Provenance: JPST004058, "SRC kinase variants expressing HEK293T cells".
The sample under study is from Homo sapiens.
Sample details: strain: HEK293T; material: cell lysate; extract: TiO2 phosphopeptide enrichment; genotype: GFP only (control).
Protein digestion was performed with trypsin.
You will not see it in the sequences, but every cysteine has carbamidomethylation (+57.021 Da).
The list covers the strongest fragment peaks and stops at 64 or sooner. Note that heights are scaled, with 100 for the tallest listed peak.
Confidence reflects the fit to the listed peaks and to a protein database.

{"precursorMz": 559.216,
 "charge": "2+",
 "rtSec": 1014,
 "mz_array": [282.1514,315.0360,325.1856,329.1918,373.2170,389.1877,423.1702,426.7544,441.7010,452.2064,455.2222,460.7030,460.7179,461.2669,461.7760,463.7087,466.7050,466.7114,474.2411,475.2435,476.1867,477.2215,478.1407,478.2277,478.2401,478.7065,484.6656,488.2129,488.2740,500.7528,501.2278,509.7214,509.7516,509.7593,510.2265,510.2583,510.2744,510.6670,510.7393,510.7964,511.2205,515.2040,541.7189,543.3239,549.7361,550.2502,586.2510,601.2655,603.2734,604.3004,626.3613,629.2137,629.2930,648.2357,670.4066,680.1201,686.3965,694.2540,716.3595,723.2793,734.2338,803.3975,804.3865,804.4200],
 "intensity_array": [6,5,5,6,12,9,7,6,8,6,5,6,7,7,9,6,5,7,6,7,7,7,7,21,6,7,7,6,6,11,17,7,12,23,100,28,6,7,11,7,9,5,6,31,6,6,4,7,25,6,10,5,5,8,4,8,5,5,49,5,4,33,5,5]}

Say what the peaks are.
373.2170 → y3+ +TPR
603.2734 → y5+ +DD
716.3595 → y6+ +I
803.3975 → y7+ +S
315.0360 → b2+ +S[Phospho]M[Oxidation]
586.2510 → y5-NH3+
466.7114 → y8-H2O++
510.2265 → prec-H3PO4++

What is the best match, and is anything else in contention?
S[Phospho]M[Oxidation]SIDDTPR
Confidence: 98%

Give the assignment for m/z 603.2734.
The peak at m/z 603.2734 belongs to y5+, i.e. the last 5 residues (DDTPR), charge 1+.